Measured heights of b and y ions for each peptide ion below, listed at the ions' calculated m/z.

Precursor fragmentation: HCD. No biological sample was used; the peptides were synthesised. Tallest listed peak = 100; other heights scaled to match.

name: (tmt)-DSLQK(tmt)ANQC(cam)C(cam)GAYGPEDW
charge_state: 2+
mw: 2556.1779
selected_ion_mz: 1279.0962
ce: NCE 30
moz: [320.124, 345.197, 432.229, 545.313, 546.219, 603.241, 673.372, 752.403, 766.304, 832.418, 837.341, 860.929, 894.363, 896.448, 977.979, 1006.490, 1030.630, 1101.667, 1119.538, 1177.051, 1214.424, 1215.710, 1343.768, 1503.799, 1663.830, 1791.888, 1954.952]
rel: [3, 16, 3, 4, 16, 16, 7, 4, 14, 7, 2, 13, 3, 42, 73, 47, 9, 9, 23, 100, 3, 6, 5, 3, 3, 5, 3]
ion: ["y2", "b1", "b2", "b3", "y4", "y5", "b4", "b9²⁺", "y6", "b10²⁺", "y7", "b11²⁺", "y8", "b12²⁺", "b13²⁺", "b14²⁺", "b5", "b6", "b16²⁺", "b17²⁺", "y10", "b7", "b8", "b9", "b10", "b12", "b13"]

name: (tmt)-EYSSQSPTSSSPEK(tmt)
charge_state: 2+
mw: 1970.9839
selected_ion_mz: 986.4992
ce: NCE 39
moz: [359.213, 376.276, 505.318, 522.276, 602.371, 609.308, 689.403, 696.340, 776.435, 807.396, 824.399, 863.467, 911.431, 964.515, 1061.568, 1109.531, 1148.600, 1196.563, 1283.595, 1363.690, 1370.627, 1450.722]
rel: [65, 62, 5, 35, 100, 30, 32, 23, 18, 4, 46, 20, 50, 10, 43, 7, 17, 5, 6, 2, 5, 2]
ion: ["b1", "y1", "y2", "b2", "y3", "b3", "y4", "b4", "y5", "y13²⁺", "b5", "y6", "b6", "y7", "y8", "b8", "y9", "b9", "b10", "y11", "b11", "y12"]

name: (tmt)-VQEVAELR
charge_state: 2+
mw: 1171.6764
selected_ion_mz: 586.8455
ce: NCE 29
moz: [175.119, 288.203, 329.239, 586.340, 587.351, 685.408, 756.445, 844.452, 885.488, 998.572]
rel: [2, 12, 2, 16, 100, 1, 2, 2, 12, 2]
ion: ["y1", "y2", "b1", "b3", "y5", "b4", "b5", "y7", "b6", "b7"]

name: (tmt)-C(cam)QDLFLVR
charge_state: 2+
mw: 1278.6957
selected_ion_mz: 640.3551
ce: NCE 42
moz: [175.119, 274.187, 387.271, 390.201, 518.259, 534.340, 633.286, 647.424, 746.370, 762.451, 890.509, 893.439, 1006.523]
rel: [100, 11, 7, 19, 7, 5, 70, 35, 35, 3, 4, 25, 6]
ion: ["y1", "y2", "y3", "b1", "b2", "y4", "b3", "y5", "b4", "y6", "y7", "b5", "b6"]

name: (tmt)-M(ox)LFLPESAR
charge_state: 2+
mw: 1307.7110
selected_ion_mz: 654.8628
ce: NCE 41
moz: [175.119, 246.156, 333.188, 377.206, 490.290, 559.283, 637.358, 672.367, 750.442, 819.436, 932.520]
rel: [100, 16, 69, 20, 12, 53, 20, 20, 12, 33, 40]
ion: ["y1", "y2", "y3", "b1", "b2", "y5", "b3", "y6", "b4", "y7", "y8"]

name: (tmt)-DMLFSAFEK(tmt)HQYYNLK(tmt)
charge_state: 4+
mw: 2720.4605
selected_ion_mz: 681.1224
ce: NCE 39
moz: [345.197, 376.276, 476.238, 489.360, 555.634, 589.322, 603.403, 736.390, 764.418, 766.466, 823.422, 832.947, 894.459, 929.529, 1041.528, 1170.570]
rel: [98, 100, 79, 37, 3, 95, 33, 30, 25, 23, 26, 5, 19, 12, 8, 4]
ion: ["b1", "y1", "b2", "y2", "b10³⁺", "b3", "y3", "b4", "b9²⁺", "y4", "b5", "b10²⁺", "b6", "y5", "b7", "b8"]

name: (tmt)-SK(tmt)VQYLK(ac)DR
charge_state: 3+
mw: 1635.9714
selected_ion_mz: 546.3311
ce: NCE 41
moz: [175.119, 290.146, 317.202, 337.734, 387.268, 451.297, 460.251, 532.829, 573.336, 589.371, 660.896, 674.424, 731.937, 736.399, 773.529, 864.457, 901.587, 963.526, 1064.651]
rel: [100, 6, 9, 18, 16, 56, 7, 38, 8, 16, 4, 4, 16, 9, 1, 7, 2, 5, 2]
ion: ["y1", "y2", "b1", "b2²⁺", "b3²⁺", "b4²⁺", "y3", "b5²⁺", "y4", "b6²⁺", "y8²⁺", "b7²⁺", "b8²⁺", "y5", "b3", "y6", "b4", "y7", "b5"]

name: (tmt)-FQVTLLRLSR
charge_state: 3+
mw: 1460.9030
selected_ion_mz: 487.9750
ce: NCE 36
moz: [175.119, 262.151, 266.172, 322.714, 375.235, 377.239, 379.256, 429.780, 479.314, 505.297, 531.336, 543.343, 544.345, 600.887, 604.366, 644.403, 705.413, 757.504, 818.497, 858.552, 931.581, 957.620, 1085.679]
rel: [49, 13, 3, 6, 33, 24, 8, 5, 10, 100, 5, 29, 21, 5, 51, 30, 44, 5, 21, 8, 5, 3, 3]
ion: ["y1", "y2", "y4²⁺", "y5²⁺", "y3", "b1", "y6²⁺", "y7²⁺", "y8²⁺", "b2", "y4", "y9²⁺", "b7²⁺", "b8²⁺", "b3", "b9²⁺", "b4", "y6", "b5", "y7", "b6", "y8", "y9"]

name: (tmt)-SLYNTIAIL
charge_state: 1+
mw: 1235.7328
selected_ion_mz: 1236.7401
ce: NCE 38
moz: [317.202, 430.286, 593.350, 707.393, 807.461, 808.440, 920.545, 921.524, 992.561, 1105.646]
rel: [81, 90, 66, 100, 3, 98, 3, 40, 33, 4]
ion: ["b1", "b2", "b3", "b4", "y7", "b5", "y8", "b6", "b7", "b8"]

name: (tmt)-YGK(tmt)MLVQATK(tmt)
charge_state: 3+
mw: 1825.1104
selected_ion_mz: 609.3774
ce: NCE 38
moz: [239.165, 376.276, 393.234, 404.260, 450.255, 469.780, 477.323, 526.322, 548.361, 575.857, 639.886, 675.404, 676.419, 688.939, 717.449, 725.928, 775.488, 807.513, 888.572, 938.553, 1019.612, 1051.637, 1150.706, 1278.764]
rel: [2, 57, 16, 16, 5, 55, 42, 100, 57, 62, 63, 25, 58, 4, 22, 11, 31, 3, 12, 4, 6, 6, 8, 4]
ion: ["y2²⁺", "y1", "b1", "b3²⁺", "b2", "b4²⁺", "y2", "b5²⁺", "y3", "b6²⁺", "b7²⁺", "b8²⁺", "y4", "y8²⁺", "y9²⁺", "b9²⁺", "y5", "b3", "y6", "b4", "y7", "b5", "b6", "b7"]

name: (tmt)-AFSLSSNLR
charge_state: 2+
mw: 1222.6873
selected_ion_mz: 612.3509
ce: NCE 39
moz: [175.119, 288.203, 301.207, 402.246, 448.276, 489.278, 535.308, 576.310, 648.392, 689.394, 735.424, 776.426, 822.456, 923.495, 936.499]
rel: [100, 15, 67, 5, 33, 9, 59, 19, 51, 15, 41, 34, 30, 53, 56]
ion: ["y1", "y2", "b1", "y3", "b2", "y4", "b3", "y5", "b4", "y6", "b5", "y7", "b6", "y8", "b7"]

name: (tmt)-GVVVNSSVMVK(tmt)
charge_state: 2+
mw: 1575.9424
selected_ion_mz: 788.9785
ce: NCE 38
moz: [287.192, 376.276, 386.260, 475.344, 485.328, 584.397, 606.385, 698.440, 705.453, 785.472, 792.485, 872.504, 879.517, 971.572, 993.560, 1092.628, 1102.613, 1191.697, 1201.681]
rel: [37, 90, 100, 38, 99, 53, 48, 30, 16, 16, 18, 31, 22, 26, 35, 24, 25, 17, 14]
ion: ["b1", "y1", "b2", "y2", "b3", "b4", "y3", "b5", "y4", "b6", "y5", "b7", "y6", "b8", "y7", "y8", "b9", "y9", "b10"]

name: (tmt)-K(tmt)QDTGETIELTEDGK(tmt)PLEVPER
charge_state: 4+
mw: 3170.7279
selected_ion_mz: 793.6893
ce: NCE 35
moz: [175.119, 294.218, 358.247, 401.214, 415.760, 466.284, 494.795, 500.283, 559.316, 587.428, 598.864, 609.840, 627.374, 629.325, 666.382, 684.888, 730.904, 742.409, 749.409, 778.432, 787.445, 799.933, 830.514, 837.969, 839.462, 848.477, 856.475, 891.491, 902.491, 920.996, 960.004, 977.538, 988.583, 999.879, 1028.062, 1117.625, 1121.094, 1171.618, 1218.673, 1253.741, 1368.768, 1460.800, 1598.859, 1840.985]
rel: [44, 6, 4, 31, 87, 6, 8, 44, 44, 8, 2, 62, 100, 6, 31, 10, 77, 4, 8, 15, 19, 15, 10, 4, 67, 2, 13, 10, 4, 13, 19, 6, 4, 8, 4, 10, 4, 8, 10, 12, 4, 6, 6, 4]
ion: ["y1", "b1²⁺", "b2²⁺", "y3", "b3²⁺", "b4²⁺", "b5²⁺", "y4", "b6²⁺", "b1", "y8²⁺", "b7²⁺", "y9²⁺", "y5", "b8²⁺", "y10²⁺", "b9²⁺", "y6", "y11²⁺", "b15³⁺", "b10²⁺", "y12²⁺", "b3", "b11²⁺", "y7", "b17³⁺", "y13²⁺", "b18³⁺", "b12²⁺", "y14²⁺", "b13²⁺", "y15²⁺", "b5", "b21³⁺", "y16²⁺", "b6", "y18²⁺", "y19²⁺", "b7", "y9", "y10", "b9", "y12", "y14"]

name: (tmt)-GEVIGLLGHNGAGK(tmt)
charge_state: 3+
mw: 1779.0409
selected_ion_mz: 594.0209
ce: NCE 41
moz: [287.192, 376.276, 406.732, 416.234, 433.297, 435.243, 504.334, 515.303, 553.332, 561.356, 610.353, 628.387, 638.864, 675.399, 685.408, 798.492, 869.479, 911.576, 968.598, 982.563, 1152.669]
rel: [3, 21, 6, 32, 33, 2, 19, 45, 2, 51, 4, 28, 4, 48, 100, 53, 7, 19, 26, 2, 1]
ion: ["b1", "y1", "y6²⁺", "b2", "y2", "y7²⁺", "y3", "b3", "b9²⁺", "y4", "b10²⁺", "b4", "b11²⁺", "y5", "b5", "b6", "y7", "b7", "b8", "y8", "y10"]